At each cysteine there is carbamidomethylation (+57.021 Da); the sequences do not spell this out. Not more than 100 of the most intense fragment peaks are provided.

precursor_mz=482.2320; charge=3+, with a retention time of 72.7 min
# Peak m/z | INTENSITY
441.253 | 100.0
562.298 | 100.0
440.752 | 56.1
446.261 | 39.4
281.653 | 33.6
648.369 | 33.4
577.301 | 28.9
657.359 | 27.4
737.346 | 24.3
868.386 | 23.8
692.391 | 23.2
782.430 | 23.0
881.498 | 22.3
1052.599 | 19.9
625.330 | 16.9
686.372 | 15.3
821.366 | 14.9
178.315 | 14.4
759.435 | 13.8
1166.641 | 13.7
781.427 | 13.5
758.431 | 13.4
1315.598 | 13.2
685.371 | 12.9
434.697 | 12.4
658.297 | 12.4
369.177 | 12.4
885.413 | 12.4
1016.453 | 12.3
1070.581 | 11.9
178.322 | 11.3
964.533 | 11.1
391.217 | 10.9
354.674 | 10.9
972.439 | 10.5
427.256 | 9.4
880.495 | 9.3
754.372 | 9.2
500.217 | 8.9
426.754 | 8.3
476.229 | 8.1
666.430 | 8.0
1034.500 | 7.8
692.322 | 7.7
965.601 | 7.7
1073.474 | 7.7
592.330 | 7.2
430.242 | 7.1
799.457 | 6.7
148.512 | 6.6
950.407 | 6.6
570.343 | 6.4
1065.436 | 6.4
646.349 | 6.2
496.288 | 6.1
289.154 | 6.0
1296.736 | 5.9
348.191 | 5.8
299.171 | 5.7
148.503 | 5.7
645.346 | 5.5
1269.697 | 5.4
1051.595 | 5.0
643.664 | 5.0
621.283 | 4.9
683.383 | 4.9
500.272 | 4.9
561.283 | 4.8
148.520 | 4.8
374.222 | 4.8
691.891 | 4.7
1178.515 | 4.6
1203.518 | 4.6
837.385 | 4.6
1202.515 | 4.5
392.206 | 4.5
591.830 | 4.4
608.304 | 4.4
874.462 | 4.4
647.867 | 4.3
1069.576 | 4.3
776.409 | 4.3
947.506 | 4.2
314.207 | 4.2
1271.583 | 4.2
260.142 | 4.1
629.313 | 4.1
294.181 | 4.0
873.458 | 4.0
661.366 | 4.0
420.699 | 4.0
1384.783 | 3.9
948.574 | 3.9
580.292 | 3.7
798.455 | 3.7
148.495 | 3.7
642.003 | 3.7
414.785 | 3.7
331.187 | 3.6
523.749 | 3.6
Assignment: LHIDEEMMGEIK
How sure: 99%
Lower-ranked matches: nothing close
Modifications: none; Elemental formula: C61H101N15O21S2; Error: +0.3 ppm; Explained intensity: 27%; Backbone bonds with an ion: 10 of 11; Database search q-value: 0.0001; Observed mass: 1443.674 Da
Identified fragments: y5++ = 289.154; y6++ = 354.674; b6++ = 369.177; z4+ = 430.242; b7++ = 434.697; y4+ = 446.261; precursor-H2O+++ = 476.229; c4+ = 496.288; b8++ = 500.217; z5+ = 561.283; y5+ = 577.301; b5+ = 608.304; c5+ = 625.330; z6+ = 692.322; b6+ = 737.346; c6+ = 754.372; z7+ = 821.366; y7+ = 837.385; b7+ = 868.386; c7+ = 885.413; z8+ = 950.407; c8+ = 1016.453; z9+ = 1065.436; c9+ = 1073.474; z10+ = 1178.515; c10+ = 1202.515; c10+ M+1 = 1203.518; c11+ = 1315.598

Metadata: Conditions of this sample: organism: Homo sapiens; method: Orbitrap Fusion Lumos, trypsin digest, EThcD. Digested with trypsin. These are EThcD spectra.